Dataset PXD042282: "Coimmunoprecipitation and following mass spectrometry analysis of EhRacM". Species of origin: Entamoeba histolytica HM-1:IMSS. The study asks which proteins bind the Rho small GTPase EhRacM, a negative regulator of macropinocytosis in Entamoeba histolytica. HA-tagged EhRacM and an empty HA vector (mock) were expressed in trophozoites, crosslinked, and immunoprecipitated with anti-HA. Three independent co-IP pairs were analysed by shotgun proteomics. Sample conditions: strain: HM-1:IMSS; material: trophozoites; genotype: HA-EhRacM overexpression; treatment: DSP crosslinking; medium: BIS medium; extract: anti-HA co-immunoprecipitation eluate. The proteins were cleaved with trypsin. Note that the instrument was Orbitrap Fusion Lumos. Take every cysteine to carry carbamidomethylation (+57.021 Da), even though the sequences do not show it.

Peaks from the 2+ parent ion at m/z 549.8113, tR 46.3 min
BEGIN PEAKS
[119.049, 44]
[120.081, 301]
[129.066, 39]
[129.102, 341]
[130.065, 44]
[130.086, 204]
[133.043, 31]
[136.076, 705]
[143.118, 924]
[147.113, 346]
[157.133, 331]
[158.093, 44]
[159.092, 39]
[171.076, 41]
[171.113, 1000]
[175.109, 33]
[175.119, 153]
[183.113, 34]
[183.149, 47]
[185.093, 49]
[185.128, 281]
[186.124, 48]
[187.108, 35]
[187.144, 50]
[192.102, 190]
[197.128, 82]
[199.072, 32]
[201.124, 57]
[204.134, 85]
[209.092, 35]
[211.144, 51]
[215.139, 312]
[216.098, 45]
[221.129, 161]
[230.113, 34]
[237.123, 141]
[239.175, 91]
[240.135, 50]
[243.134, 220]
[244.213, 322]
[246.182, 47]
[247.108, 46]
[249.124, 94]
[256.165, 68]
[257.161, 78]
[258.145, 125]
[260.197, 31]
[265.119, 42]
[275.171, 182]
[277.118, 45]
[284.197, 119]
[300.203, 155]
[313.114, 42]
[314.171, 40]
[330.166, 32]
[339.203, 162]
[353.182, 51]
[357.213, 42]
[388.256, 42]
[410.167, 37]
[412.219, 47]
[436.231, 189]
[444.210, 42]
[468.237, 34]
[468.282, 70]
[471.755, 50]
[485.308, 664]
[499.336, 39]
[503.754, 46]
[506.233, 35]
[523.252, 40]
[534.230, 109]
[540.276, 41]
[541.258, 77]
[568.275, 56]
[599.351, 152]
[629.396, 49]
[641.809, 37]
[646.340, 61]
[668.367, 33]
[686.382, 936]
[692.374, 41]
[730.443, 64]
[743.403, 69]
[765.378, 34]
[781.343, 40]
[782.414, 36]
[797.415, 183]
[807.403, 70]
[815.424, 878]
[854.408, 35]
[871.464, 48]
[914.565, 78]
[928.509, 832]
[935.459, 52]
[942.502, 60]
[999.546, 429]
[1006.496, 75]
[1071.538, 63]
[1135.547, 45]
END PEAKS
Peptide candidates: {"VALESNPLQK": 0.99}
Mods: none
Chemical formula: C48H83N13O16
Precursor error: -0.0 ppm
Intensity explained: 63%
Bond coverage: 9 of 9
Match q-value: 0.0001
Protein match: phosphatidylinositol 3-kinase (EHI_095130, C4M4S6)
Observed mass: 1097.608 Da
Order not fixed by the main ion series: none
Fragment matches: y1-H2O = 129.10 | y1-NH3 = 130.09 | a2 = 143.12 | y1 = 147.11 | AL-CO internal = 157.13 | b2 = 171.11 | PL-CO internal = 183.15 | AL internal = 185.13 | PL internal = 211.14 | LE-CO internal = 215.14 | LE internal = 243.13 | y2-H2O = 257.16 | y2-NH3 = 258.15 | y2 = 275.17 | b3 = 284.20 | ALE internal = 314.17 | LES internal = 330.17 | PLQ internal = 339.20 | y3 = 388.26 | SNPL internal = 412.22 | LESN internal = 444.21 | y4-NH3 = 468.28 | y4 = 485.31 | y5 = 599.35 | y6-H2O = 668.37 | y6 = 686.38 | y7-H2O = 797.42 | y7 = 815.42 | y8 = 928.51 | y9 = 999.55